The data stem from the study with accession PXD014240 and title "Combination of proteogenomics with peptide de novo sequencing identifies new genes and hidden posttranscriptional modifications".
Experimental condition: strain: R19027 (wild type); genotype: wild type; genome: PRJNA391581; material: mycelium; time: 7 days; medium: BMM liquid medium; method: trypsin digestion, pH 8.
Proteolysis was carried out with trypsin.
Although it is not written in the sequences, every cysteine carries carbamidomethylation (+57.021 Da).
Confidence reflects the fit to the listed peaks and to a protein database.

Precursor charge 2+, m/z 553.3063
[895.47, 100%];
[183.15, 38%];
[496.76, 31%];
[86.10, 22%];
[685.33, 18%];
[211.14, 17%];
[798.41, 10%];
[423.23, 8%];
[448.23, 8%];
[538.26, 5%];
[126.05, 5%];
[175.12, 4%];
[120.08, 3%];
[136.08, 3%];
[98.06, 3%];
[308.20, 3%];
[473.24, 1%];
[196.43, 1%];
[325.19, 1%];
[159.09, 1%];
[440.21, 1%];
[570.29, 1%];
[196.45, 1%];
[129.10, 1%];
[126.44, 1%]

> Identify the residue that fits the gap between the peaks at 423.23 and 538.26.
A residue mass of 115.03, that of aspartate (D), matches the observed gap of 115.03.

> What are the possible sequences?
{"LPPLFDFTR": "very strong, 99%"}

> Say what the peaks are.
175.12 is y1, 423.23 is y3, 538.26 is y4, 685.33 is y5, 798.41 is y6, 895.47 is y7, 448.23 is y7(2+), 496.76 is y8(2+), 211.14 is b2, 308.20 is b3, 183.15 is a2, 473.24 is internal PLFD, 570.29 is internal PPLFD, 86.10 is imm L/I, 120.08 is imm F